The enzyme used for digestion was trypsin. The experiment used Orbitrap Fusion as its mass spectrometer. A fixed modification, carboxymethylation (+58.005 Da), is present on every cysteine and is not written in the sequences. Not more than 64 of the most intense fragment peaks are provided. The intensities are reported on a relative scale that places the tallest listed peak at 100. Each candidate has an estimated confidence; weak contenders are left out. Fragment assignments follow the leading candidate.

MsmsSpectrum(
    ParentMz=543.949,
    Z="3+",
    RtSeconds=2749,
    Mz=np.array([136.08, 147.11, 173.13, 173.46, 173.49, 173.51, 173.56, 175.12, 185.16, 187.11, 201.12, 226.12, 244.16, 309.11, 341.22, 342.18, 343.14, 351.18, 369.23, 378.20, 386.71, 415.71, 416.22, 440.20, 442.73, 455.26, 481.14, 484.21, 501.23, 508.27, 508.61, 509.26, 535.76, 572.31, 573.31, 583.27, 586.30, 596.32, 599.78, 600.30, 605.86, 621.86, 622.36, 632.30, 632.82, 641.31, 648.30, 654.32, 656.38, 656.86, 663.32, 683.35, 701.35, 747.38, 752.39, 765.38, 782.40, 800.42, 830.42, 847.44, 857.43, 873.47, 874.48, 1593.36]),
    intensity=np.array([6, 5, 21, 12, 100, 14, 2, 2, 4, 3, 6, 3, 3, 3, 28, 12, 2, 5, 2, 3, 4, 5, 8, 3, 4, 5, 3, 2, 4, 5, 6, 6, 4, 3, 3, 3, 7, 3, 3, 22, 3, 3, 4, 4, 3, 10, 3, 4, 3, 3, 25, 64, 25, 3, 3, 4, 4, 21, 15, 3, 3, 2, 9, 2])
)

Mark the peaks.
147.11: y1; 173.13: a2; 201.12: b2; 244.16: y2; 341.22: y3; 342.18: y6^2+; 343.14: int PMN; 351.18: b6^2+; 415.71: y7^2+; 440.20: int PMNP; 455.26: y4; 501.23: int KEDQ; 586.30: y5; 683.35: y6; 701.35: b6; 782.40: b7-18; 800.42: b7; 830.42: y7

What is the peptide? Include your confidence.
1. TVKEDQVFPMNPPK	0.99

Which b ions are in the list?
b2, b6 and b7.